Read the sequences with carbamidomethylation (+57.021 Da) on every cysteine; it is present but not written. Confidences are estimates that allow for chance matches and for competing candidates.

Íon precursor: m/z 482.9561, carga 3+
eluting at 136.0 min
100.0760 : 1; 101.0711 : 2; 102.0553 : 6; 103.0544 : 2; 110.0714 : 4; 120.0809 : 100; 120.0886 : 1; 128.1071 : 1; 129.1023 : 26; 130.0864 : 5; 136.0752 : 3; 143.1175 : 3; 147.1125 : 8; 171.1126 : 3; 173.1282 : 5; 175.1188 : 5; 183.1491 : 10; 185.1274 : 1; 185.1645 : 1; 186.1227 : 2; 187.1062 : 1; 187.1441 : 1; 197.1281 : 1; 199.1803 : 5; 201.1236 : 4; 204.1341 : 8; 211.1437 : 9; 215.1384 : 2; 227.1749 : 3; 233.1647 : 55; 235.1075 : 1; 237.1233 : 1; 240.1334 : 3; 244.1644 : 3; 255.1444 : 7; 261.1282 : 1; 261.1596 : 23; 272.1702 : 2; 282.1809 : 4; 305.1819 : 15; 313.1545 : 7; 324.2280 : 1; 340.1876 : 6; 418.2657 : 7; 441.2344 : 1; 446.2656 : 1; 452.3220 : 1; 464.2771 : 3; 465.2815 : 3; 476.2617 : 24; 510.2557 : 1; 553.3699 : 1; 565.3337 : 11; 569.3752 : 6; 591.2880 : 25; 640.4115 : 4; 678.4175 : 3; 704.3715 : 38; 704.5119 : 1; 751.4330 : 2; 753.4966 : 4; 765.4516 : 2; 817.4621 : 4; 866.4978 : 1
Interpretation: KIPLETSLFITGK
Chance of being right: 99%
Modified residues: none; Theoretical neutral mass: 1445.8494 Da; Error: -2.0 ppm; Bonds covered: 9 of 12; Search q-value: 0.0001; Taxon: Taeniopygia guttata; Measured neutral mass: 1445.846 Da
Fragment annotation: 102.06 = imm E; 120.08 = imm F; 129.10 = y1-H2O; 130.09 = y1-NH3; 147.11 = y1; 186.12 = y2-H2O; 187.11 = y2-NH3; 201.12 = y4-NH3++; 204.13 = y2; 282.18 = b5-H2O++; 305.18 = y3; 324.23 = internal IPL; 340.19 = internal PLE; 418.27 = y4; 441.23 = internal PLET; 452.32 = b4; 565.33 = y5; 678.42 = y6; 751.43 = b7-H2O; 765.45 = y7; 866.50 = y8

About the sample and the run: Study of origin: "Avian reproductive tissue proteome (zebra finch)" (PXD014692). The origin of the sample is Taeniopygia guttata. Recorded for this sample: run type: fraction series; extract: RIPA buffer protein extract, SDS-PAGE in-gel tryptic digest. Cleavage enzyme: trypsin. Instrument and fragmentation method: Q Exactive, HCD.